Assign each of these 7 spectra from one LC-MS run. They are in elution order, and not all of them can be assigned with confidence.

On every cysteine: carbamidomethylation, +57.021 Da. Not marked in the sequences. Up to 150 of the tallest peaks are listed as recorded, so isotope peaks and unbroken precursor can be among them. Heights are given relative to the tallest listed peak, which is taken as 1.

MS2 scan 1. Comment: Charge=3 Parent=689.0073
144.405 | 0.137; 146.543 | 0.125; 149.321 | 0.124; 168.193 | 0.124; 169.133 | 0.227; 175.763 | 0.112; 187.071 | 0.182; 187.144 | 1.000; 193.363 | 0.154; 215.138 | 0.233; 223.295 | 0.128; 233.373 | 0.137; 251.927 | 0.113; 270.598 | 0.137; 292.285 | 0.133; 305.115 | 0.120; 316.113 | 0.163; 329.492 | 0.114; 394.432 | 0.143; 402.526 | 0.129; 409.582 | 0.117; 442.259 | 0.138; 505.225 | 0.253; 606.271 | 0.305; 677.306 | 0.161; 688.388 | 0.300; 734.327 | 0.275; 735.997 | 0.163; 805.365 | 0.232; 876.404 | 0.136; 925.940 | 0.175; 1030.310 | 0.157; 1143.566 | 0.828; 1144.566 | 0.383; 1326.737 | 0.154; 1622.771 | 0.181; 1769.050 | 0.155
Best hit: TLTGEEYKPVAAAGATGGEDK (probable)
Backbone bonds with an ion: 8 of 20
Protein's organism: Sparus aurata
Precursor neutral mass: 2064.000 Da
Assigned peaks: y5+ = 505.225; y6+ = 606.271; y7+ = 677.306; y8+ = 734.327; y9+ = 805.365; y10+ = 876.404; y13+ = 1143.566; y19++ = 925.940; b2+ = 215.138; a2+ = 187.144; internal-GE = 187.071; internal-GEE = 316.113; y13+ M+1 = 1144.566

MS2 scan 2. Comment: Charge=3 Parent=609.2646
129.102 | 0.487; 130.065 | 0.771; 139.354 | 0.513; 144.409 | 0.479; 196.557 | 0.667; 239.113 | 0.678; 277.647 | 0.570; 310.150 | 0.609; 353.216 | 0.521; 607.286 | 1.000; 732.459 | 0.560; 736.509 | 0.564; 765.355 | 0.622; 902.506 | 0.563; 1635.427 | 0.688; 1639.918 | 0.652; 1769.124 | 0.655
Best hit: THAYGWESESAMETAR (probable)
Backbone bonds with an ion: 4 of 15
Protein's organism: Sparus aurata
Precursor neutral mass: 1824.772 Da
Assigned peaks: y5+ = 607.286; y7+ = 765.355; b2+ = 239.113; b3+ = 310.150

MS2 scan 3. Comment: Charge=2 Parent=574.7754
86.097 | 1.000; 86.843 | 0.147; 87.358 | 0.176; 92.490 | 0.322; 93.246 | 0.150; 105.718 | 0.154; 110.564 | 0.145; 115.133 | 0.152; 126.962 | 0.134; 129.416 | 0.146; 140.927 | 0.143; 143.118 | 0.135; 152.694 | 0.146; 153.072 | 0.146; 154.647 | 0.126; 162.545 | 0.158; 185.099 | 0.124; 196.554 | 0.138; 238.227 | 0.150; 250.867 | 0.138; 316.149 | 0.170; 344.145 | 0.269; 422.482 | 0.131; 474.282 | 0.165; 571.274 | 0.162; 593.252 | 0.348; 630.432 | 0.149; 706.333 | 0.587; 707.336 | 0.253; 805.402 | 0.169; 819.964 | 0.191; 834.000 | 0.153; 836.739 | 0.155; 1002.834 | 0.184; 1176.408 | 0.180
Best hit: DDLVLEDSSR (probable)
Backbone bonds with an ion: 3 of 9
Protein's organism: Sparus aurata
Precursor neutral mass: 1147.536 Da
Assigned peaks: y5+ = 593.252; y6+ = 706.333; y7+ = 805.402; b3+ = 344.145; a3+ = 316.149; Imm-L/I = 86.097; y6+ M+1 = 707.336

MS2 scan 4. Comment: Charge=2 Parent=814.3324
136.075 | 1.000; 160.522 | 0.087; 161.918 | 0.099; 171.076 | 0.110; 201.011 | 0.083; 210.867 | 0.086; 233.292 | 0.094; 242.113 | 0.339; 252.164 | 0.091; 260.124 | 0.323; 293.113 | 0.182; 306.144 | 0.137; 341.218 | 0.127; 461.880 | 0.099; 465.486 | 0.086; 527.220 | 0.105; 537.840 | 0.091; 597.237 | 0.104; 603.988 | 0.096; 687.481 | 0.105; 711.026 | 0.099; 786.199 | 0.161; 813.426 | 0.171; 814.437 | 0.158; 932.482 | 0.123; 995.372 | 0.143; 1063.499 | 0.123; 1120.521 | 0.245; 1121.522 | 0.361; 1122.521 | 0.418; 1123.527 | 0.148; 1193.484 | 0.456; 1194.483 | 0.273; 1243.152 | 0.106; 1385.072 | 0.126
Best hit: AAYEPTDEECEWK (probable)
Backbone bonds with an ion: 3 of 12
Protein's organism: Sparus aurata
Precursor neutral mass: 1626.650 Da
Assigned peaks: y7+ = 995.372; y9+ = 1193.484; y9++ = 597.237; b3+ = 306.144; Imm-Y = 136.075; y9+ M+1 = 1194.483

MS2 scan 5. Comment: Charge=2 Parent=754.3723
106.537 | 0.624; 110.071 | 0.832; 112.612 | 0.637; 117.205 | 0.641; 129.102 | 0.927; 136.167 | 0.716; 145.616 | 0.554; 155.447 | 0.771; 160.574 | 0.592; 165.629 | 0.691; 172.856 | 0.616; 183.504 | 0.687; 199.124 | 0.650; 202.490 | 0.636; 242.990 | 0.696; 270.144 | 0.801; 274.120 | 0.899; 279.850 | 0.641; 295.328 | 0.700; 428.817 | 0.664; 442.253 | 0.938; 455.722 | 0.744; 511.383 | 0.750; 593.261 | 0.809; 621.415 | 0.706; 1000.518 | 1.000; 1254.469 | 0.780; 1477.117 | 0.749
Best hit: LCSFPVLVNNCGK (uncertain)
Precursor neutral mass: 1506.730 Da
Assigned peaks: y9+ = 1000.518; b2+ = 274.120; y1-H2O+ = 129.102

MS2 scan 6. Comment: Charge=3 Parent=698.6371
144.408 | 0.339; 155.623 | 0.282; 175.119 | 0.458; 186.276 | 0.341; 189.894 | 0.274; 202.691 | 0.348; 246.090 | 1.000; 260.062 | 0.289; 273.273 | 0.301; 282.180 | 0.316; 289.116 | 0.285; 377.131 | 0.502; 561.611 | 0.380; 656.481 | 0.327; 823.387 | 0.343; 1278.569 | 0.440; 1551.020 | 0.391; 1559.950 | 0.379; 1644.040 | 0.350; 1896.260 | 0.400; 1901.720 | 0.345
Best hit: MNMVQPDPGDWNSYFHR (probable)
Backbone bonds with an ion: 5 of 16
Protein's organism: Sparus aurata
Precursor neutral mass: 2092.889 Da
Assigned peaks: y1+ = 175.119; y6+ = 823.387; y10+ = 1278.569; b2+ = 246.090; b3+ = 377.131

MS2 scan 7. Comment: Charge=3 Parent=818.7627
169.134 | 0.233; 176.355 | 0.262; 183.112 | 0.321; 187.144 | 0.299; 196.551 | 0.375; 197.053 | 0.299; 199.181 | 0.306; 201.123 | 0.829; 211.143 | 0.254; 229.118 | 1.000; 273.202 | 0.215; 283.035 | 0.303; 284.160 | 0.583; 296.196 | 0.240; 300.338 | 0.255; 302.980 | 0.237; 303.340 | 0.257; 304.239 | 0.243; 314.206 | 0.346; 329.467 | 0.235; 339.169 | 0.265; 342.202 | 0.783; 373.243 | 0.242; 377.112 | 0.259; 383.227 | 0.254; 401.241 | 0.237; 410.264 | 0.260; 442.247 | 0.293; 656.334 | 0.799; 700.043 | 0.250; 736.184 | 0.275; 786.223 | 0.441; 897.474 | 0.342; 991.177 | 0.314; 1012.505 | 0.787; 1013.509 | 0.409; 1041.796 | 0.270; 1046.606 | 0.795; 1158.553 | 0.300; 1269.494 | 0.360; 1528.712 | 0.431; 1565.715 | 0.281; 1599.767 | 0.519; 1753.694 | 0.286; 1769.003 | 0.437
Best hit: LDLLSTLVASDNSIDQLSGDIHK (probable)
Backbone bonds with an ion: 7 of 22
Protein's organism: Sparus aurata
Precursor neutral mass: 2453.266 Da
Assigned peaks: y6+ = 656.334; y8+ = 897.474; y9+ = 1012.505; y14+ = 1528.712; y15+ = 1599.767; b2+ = 229.118; b3+ = 342.202; a2+ = 201.123; a3+ = 314.206; internal-STLV = 401.241; y9+ M+1 = 1013.509

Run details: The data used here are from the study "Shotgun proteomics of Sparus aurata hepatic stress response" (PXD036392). Sampled organism(s): Sparus aurata. Experimental condition: material: liver; trial: net handling; time: 45 days. Enzyme: trypsin. Data were collected on Q Exactive.